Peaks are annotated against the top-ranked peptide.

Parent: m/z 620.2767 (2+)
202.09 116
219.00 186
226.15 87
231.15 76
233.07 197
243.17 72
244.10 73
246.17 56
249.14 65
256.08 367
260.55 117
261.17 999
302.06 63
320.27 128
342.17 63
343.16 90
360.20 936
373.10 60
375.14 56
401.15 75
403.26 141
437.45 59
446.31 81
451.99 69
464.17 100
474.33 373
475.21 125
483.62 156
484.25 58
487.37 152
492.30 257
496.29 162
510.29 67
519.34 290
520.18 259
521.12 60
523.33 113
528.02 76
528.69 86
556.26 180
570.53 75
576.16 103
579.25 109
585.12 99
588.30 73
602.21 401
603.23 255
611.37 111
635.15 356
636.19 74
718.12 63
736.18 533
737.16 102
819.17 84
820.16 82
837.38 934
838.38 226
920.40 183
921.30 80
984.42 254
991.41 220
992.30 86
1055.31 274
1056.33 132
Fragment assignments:
246.17 → y2
360.20 → y3
635.15 → y5
736.18 → y6
837.38 → y7
984.42 → y8
1055.31 → y9
256.08 → b3
403.26 → b4
342.17 → y3-H2O
343.16 → y3-NH3
718.12 → y6-H2O
375.14 → a4
611.37 → precursor-H2O 2+
636.19 → y5 isotope
737.16 → y6 isotope
838.38 → y7 isotope
1056.33 → y9 isotope
What it could be: {"ALAM(ox)TTDC(cam)NAR": 0.99}
Modified residues: oxidation on M4 and carbamidomethylation on C8 | Precursor error: +0.4 ppm | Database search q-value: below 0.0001 | Neutral mass: 1238.539 Da | Order taken from the database: A1-L2, D7-C8, A10-R11

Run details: Sample: Bacillus subtilis subsp. subtilis NCIB 3610 = ATCC 6051 = DSM 10. Conditions of this sample: strain: NCIB 3610; material: pellicle biofilm cells; time: 28 h. Protease for the digest: trypsin. Fragmentation was done with HCD. MS2 resolution: low (0.5 m/z tolerance).